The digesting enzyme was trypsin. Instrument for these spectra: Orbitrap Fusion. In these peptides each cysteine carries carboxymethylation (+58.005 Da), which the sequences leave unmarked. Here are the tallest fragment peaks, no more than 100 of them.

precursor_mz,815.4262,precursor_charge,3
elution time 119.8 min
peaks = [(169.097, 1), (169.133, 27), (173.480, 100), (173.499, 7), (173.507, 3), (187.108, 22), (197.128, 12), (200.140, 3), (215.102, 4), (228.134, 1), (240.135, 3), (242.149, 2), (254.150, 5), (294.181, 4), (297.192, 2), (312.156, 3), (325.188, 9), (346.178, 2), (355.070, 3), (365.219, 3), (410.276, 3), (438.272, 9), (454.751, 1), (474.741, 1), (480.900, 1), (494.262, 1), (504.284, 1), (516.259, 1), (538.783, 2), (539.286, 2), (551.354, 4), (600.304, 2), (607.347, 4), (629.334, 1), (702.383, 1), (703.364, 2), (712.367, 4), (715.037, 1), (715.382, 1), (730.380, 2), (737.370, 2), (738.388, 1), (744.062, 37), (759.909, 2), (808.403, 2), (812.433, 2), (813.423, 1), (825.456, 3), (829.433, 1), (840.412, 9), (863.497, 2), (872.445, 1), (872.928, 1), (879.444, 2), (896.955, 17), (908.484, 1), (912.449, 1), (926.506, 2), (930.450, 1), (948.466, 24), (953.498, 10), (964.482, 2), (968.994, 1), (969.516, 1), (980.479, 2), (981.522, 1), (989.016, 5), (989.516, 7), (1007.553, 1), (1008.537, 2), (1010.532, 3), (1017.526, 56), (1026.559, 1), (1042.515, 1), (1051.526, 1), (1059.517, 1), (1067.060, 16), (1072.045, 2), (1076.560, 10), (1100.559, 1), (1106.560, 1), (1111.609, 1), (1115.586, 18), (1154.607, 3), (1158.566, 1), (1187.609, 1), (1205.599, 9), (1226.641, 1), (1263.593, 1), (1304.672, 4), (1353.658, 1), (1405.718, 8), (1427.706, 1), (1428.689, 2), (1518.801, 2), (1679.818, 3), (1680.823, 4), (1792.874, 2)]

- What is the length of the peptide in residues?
  Length: 22 residues.

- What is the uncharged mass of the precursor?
  2443.257 Da [(m/z − 1.00728) × 3].

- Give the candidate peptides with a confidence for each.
  DVPVGAIICITVEKPEDIEAFK, probability 99%

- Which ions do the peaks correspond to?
  294.181: y2
365.219: y3
494.262: y4
607.347: y5
948.466: y8
474.741: y8 2+
1076.560: y9
538.783: y9 2+
1205.599: y10
1304.672: y11
1405.718: y12
703.364: y12 2+
1518.801: y13
759.909: y13 2+
1679.818: y14
840.412: y14 2+
896.955: y15 2+
953.498: y16 2+
989.016: y17 2+
1017.526: y18 2+
1067.060: y19 2+
1115.586: y20 2+
744.062: y20 3+
215.102: b2
312.156: b3
539.286: b6
930.450: y8-H2O
187.108: a2
169.133: internal-VP-CO
197.128: internal-VP
228.134: internal-VGA
242.149: internal-GAI
254.150: internal-PVG
325.188: internal-PVGA
438.272: internal-PVGAI
551.354: internal-PVGAII
989.516: y17 2+ isotope
1680.823: y14 isotope